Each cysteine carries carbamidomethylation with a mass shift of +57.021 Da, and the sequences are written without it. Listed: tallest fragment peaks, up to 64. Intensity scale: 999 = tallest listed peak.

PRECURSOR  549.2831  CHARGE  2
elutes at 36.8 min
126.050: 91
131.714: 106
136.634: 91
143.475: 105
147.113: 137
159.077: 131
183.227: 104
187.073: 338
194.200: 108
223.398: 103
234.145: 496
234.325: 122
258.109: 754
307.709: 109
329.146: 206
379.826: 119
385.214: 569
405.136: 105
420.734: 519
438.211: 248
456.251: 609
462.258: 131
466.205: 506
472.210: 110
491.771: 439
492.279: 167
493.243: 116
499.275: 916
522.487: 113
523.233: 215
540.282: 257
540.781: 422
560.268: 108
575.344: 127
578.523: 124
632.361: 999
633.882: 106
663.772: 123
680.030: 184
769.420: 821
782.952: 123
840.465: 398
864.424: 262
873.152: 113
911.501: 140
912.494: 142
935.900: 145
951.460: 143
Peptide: DAAAHGLK[Succinyl]SK
Confidence: high
Formula: C46H76N14O17 | Mass error: +0.3 ppm | Matched intensity: 67% | Cleavages seen: 9 of 9 | Residues the ladder does not order: none
Matched peaks: {"147.113": "y1", "159.077": "a2", "187.073": "b2", "234.145": "y2", "258.109": "b3", "329.146": "b4", "385.214": "y6(2+)", "420.734": "y7(2+)", "438.211": "a5", "456.251": "y8(2+)", "462.258": "y3", "466.205": "b5", "491.771": "y9(2+)", "523.233": "b6", "540.282": "p-H2O(2+)", "575.344": "y4", "632.361": "y5", "769.420": "y6", "840.465": "y7", "864.424": "b8", "911.501": "y8", "951.460": "b9"}

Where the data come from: The analysed material came from Saccharomyces cerevisiae. The study maps lysine succinylation of proteins in purified mitochondria of Saccharomyces cerevisiae. Mitoplasts from wild type and an LSC1 deletion strain (succinyl-CoA ligase subunit) were analysed in biological triplicates, with anti-succinyllysine enrichment and a protein background aliquot. Sample conditions: material: mitochondria (mitoplasts); genotype: wild type; extract: anti-succinyllysine enrichment. Protease: trypsin. Precursors were fragmented using HCD; instrument: LTQ Orbitrap Elite.